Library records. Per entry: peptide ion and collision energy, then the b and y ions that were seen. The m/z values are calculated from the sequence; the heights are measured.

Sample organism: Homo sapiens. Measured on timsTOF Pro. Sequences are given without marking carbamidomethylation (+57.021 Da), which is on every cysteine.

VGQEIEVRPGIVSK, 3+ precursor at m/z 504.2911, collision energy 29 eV
mz:234.145 int:100 [y_2]
mz:285.156 int:61 [b_3]
mz:333.213 int:65 [y_3]
mz:428.274 int:61 [y_8++]
mz:446.297 int:45 [y_4]
mz:492.795 int:72 [y_9++]
mz:533.288 int:86 [b_10++]
mz:549.338 int:97 [y_10++]
mz:589.830 int:47 [b_11++]
mz:600.372 int:45 [y_6]
mz:613.859 int:91 [y_11++]
mz:677.888 int:70 [y_12++]
mz:706.399 int:86 [y_13++]
mz:756.473 int:48 [y_7]
mz:855.541 int:93 [y_8]
mz:984.584 int:48 [y_9]
mz:1065.569 int:37 [b_10]
mz:1097.668 int:48 [y_10]
mz:1178.653 int:7 [b_11]
mz:1226.710 int:60 [y_11]

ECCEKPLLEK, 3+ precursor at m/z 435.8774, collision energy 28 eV
mz:276.155 int:2 [y_2]
mz:290.081 int:45 [b_2]
mz:300.192 int:29 [y_5++]
mz:364.239 int:25 [y_6++]
mz:389.239 int:38 [y_3]
mz:450.111 int:38 [b_3]
mz:502.324 int:92 [y_4]
mz:508.776 int:47 [y_8++]
mz:579.154 int:21 [b_4]
mz:599.376 int:100 [y_5]
mz:707.249 int:24 [b_5]
mz:727.471 int:75 [y_6]
mz:804.302 int:12 [b_6]
mz:856.514 int:28 [y_7]
mz:917.386 int:22 [b_7]
mz:1016.544 int:16 [y_8]

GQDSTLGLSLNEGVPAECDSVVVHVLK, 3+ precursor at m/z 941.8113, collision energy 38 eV
mz:496.324 int:28 [y_4]
mz:602.278 int:41 [b_6]
mz:678.353 int:33 [y_12++]
mz:726.879 int:100 [y_13++]
mz:772.384 int:30 [b_8]
mz:793.529 int:58 [y_7]
mz:859.416 int:52 [b_9]
mz:926.467 int:28 [y_17++]
mz:983.009 int:48 [y_18++]
mz:1111.578 int:61 [y_21++]
mz:1262.160 int:52 [y_24++]
mz:1319.673 int:47 [y_25++]
mz:1371.675 int:48 [b_14]

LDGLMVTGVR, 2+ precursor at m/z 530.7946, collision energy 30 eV
mz:229.118 int:100 [b_2]
mz:331.209 int:36 [y_3]
mz:432.257 int:48 [y_4]
mz:531.325 int:30 [y_5]
mz:662.365 int:39 [y_6]
mz:775.449 int:39 [y_7]
mz:832.471 int:45 [y_8]
mz:947.498 int:42 [y_9]

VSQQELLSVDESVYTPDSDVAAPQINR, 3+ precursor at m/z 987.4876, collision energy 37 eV
mz:402.246 int:33 [y_3]
mz:572.267 int:76 [b_5]
mz:627.357 int:62 [y_5]
mz:641.823 int:72 [y_12++]
mz:685.352 int:36 [b_6]
mz:698.394 int:53 [y_6]
mz:769.432 int:100 [y_7]
mz:773.878 int:88 [y_14++]
mz:798.436 int:47 [b_7]
mz:868.500 int:59 [y_8]
mz:885.468 int:31 [b_8]
mz:931.450 int:80 [y_17++]
mz:983.527 int:29 [y_9]
mz:984.536 int:43 [b_9]
mz:1185.586 int:79 [y_11]
mz:1282.639 int:53 [y_12]
mz:1315.638 int:47 [b_12]
mz:1383.686 int:42 [y_13]
mz:1577.769 int:58 [b_14]

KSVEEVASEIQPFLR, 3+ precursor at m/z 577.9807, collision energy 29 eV
mz:532.324 int:92 [y_4]
mz:660.383 int:62 [y_5]
mz:672.356 int:62 [b_6]
mz:743.393 int:100 [b_7]
mz:773.467 int:72 [y_6]
mz:830.425 int:51 [b_8]
mz:959.468 int:73 [b_9]
mz:989.541 int:65 [y_8]
mz:1060.579 int:73 [y_9]
mz:1072.552 int:8 [b_10]

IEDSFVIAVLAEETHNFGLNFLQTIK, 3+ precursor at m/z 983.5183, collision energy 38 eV
mz:243.134 int:100 [b_2]
mz:592.261 int:66 [b_5]
mz:691.330 int:76 [b_6]
mz:804.414 int:12 [b_7]
mz:875.451 int:62 [b_8]
mz:988.018 int:98 [y_17++]
mz:1037.552 int:99 [y_18++]
mz:1129.613 int:79 [y_20++]
mz:1179.147 int:25 [y_21++]
mz:1296.197 int:59 [y_23++]

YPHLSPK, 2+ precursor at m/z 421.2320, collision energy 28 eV
mz:261.123 int:76 [b_2]
mz:331.198 int:100 [y_3]
mz:398.182 int:72 [b_3]
mz:444.282 int:63 [y_4]
mz:511.266 int:76 [b_4]
mz:581.341 int:99 [y_5]
mz:678.393 int:93 [y_6]

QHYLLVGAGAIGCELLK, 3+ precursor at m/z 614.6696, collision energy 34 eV
mz:260.197 int:55 [y_2]
mz:266.125 int:19 [b_2]
mz:373.281 int:46 [y_3]
mz:429.188 int:59 [b_3]
mz:502.324 int:8 [y_4]
mz:542.272 int:89 [b_4]
mz:655.356 int:24 [b_5]
mz:662.354 int:40 [y_5]
mz:719.376 int:100 [y_6]
mz:754.425 int:39 [b_6]
mz:811.446 int:50 [b_7]
mz:832.460 int:25 [y_7]
mz:903.497 int:41 [y_8]
mz:939.505 int:25 [b_9]
mz:960.518 int:28 [y_9]
mz:1010.542 int:21 [b_10]
mz:1031.555 int:11 [y_10]
mz:1088.577 int:25 [y_11]

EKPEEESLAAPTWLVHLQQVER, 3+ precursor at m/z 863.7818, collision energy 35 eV
mz:355.198 int:86 [b_3]
mz:484.240 int:72 [b_4]
mz:504.783 int:46 [y_8++]
mz:654.365 int:54 [y_10++]
mz:659.347 int:24 [y_5]
mz:772.431 int:51 [y_6]
mz:788.933 int:46 [y_13++]
mz:791.393 int:80 [b_14++]
mz:829.357 int:52 [b_7]
mz:909.457 int:46 [b_16++]
mz:909.490 int:100 [y_7]
mz:989.031 int:72 [y_17++]
mz:1008.559 int:44 [y_8]
mz:1118.074 int:79 [y_19++]
mz:1121.643 int:49 [y_9]
mz:1166.600 int:17 [y_20++]